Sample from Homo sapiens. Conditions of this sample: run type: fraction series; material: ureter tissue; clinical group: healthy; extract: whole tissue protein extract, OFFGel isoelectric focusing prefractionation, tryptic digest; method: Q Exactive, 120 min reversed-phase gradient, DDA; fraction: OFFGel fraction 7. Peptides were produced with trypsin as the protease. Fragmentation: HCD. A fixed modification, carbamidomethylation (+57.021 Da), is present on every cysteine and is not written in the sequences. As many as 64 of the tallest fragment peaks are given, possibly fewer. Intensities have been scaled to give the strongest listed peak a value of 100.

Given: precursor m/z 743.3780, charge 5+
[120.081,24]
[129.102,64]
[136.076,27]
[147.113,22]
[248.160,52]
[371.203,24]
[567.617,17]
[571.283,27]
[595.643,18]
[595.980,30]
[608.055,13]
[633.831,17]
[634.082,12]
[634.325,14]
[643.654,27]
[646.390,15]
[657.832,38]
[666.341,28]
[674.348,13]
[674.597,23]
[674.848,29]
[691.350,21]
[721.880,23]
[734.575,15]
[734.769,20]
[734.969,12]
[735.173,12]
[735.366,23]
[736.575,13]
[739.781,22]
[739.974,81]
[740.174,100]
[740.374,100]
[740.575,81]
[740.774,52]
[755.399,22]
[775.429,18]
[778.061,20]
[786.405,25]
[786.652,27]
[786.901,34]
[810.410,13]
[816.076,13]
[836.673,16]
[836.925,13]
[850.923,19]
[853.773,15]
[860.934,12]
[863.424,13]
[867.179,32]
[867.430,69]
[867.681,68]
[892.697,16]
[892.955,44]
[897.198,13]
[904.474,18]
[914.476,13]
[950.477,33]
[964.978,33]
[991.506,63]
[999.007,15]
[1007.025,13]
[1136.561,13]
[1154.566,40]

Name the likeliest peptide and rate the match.
1. RVDAENRLQTMKEELDFQKNIYSEELRETK (prob. 99%)

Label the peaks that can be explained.
120.081 is b2-NH3++; 129.102 is y1-H2O; 136.076 is immonium Y; 147.113 is y1; 248.160 is y2; 371.203 is b3; 567.617 is b14+++; 571.283 is b5; 595.643 is y14+++; 595.980 is y14+++ isotope; 634.325 is y10++; 643.654 is b16+++; 646.390 is y5; 657.832 is b11++; 691.350 is y11++; 721.880 is b12++; 735.366 is b18+++; 739.781 is precursor-H2O^5; 739.974 is precursor-NH3^5; 740.174 is precursor-NH3^5 isotope; 740.374 is precursor-NH3^5 2nd isotope; 740.575 is precursor-NH3^5 3rd isotope; 755.399 is y12++; 775.429 is y6; 778.061 is b19+++; 786.405 is b13++; 786.901 is b13++ isotope; 816.076 is b20+++; 850.923 is b14++; 853.773 is b21+++; 892.955 is y14++; 904.474 is y7; 950.477 is y15++; 964.978 is b16++; 991.506 is y8; 1007.025 is y16++; 1136.561 is y9-H2O; 1154.566 is y9

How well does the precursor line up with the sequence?
Error +0.3 ppm vs. calculated m/z 743.3778.